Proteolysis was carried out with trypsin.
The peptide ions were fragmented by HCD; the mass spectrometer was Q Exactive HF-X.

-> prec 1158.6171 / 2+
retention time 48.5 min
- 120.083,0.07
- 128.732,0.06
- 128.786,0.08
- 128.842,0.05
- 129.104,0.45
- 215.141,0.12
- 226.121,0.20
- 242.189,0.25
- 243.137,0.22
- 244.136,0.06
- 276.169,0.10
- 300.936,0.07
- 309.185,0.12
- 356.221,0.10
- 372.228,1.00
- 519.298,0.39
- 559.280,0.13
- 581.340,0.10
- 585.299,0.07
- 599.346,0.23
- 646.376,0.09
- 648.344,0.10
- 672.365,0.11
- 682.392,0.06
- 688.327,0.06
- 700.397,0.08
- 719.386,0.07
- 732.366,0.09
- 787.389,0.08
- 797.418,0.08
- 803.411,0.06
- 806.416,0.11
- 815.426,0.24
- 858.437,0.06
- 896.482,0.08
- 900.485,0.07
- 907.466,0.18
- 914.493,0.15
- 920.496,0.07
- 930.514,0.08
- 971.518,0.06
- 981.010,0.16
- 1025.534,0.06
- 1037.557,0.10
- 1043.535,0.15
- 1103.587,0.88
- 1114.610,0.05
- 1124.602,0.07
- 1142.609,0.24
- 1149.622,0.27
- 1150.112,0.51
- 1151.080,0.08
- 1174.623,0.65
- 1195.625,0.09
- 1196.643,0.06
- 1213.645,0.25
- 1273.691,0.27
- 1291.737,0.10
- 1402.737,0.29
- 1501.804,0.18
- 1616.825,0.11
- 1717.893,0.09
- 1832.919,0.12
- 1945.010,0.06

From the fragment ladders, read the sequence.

In neutral form, the 2+ precursor at m/z 1158.6171 has a mass of 2315.220 Da.

From a start of water plus a proton (19.018), the y ions read from the C-terminal end:
y ion 372.228: +353.210 = a stretch of undetermined residues
y ion 519.298: +147.070 = F
y ion 648.344: +129.046 = E
y ion 719.386: +71.042 = A
y ion 806.416: +87.030 = S
y ion 907.466: +101.050 = T
y ion 1103.587: +196.121 = a gap (could be P + V, in either order)
y ion 1174.623: +71.036 = A
y ion 1273.691: +99.068 = V
y ion 1402.737: +129.046 = E
y ion 1501.804: +99.067 = V
y ion 1616.825: +115.021 = D
y ion 1832.919: +216.094 = a gap (could be C + L/I, or D + T, or E + S, in either order)
MH+ minus the last y ion: 483.31 = a stretch of undetermined residues

b-ion ladder, read starting at the N-terminus, from a single proton (1.007):
b2 243.137: +242.130 = a gap (could be E + L/I, or K + N, in either order)
b3 356.221: +113.084 = L/I
b5 599.346: +243.125 = a gap (could be D + K, or R + S, in either order)
b6 700.397: +101.051 = T
b7 815.426: +115.029 = D
b8 914.493: +99.067 = V
b9 1043.535: +129.042 = E
b10 1142.609: +99.074 = V
b11 1213.645: +71.036 = A
b ion 1945.010: +731.365 = a stretch of undetermined residues
Subtract the last b ion from the whole peptide (MH+, less water): 353.21 = a stretch of undetermined residues

Joining the ladders at b 356.221 and y 1832.919: 128.09 = K
Joining the ladders at b 599.346 and y 1832.919: 115.03 = D

Together the steps give <gap 242.130>LKDTDVEVA<gap 196.121>TSAEF<gap 353.210>, with each open stretch written as its mass. L is written for L/I.

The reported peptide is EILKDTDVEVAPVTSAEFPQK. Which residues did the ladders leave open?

EI accounts for the 242.130 gap (calc. 242.127).
PV accounts for the 196.121 gap (calc. 196.121).
PQK accounts for the 353.210 gap (calc. 353.206).
Whole peptide: calculated 2315.190 Da, measured 2315.220.

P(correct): 0.99
Ion assignments: 120.083 [immonium F], 129.104 [y1-H2O], 215.141 [a2], 226.121 [internal PQ], 242.189 [internal LK], 243.137 [b2], 356.221 [b3], 372.228 [y3], 519.298 [y4], 581.340 [b5-H2O], 585.299 [internal PVTSAE], 599.346 [b5], 648.344 [y5], 682.392 [b6-H2O], 700.397 [b6], 719.386 [y6], 797.418 [b7-H2O], 806.416 [y7], 815.426 [b7], 896.482 [b8-H2O], 907.466 [y8], 914.493 [b8], 981.010 [y18²⁺], 1025.534 [b9-H2O], 1037.557 [y19²⁺], 1043.535 [b9], 1103.587 [y10], 1114.610 [a10], 1124.602 [b10-H2O], 1142.609 [b10], 1149.622 [p-H2O²⁺], 1150.112 [p-NH3²⁺], 1174.623 [y11], 1195.625 [b11-H2O], 1213.645 [b11], 1273.691 [y12], 1402.737 [y13], 1501.804 [y14], 1616.825 [y15], 1717.893 [y16], 1832.919 [y17], 1945.010 [b18]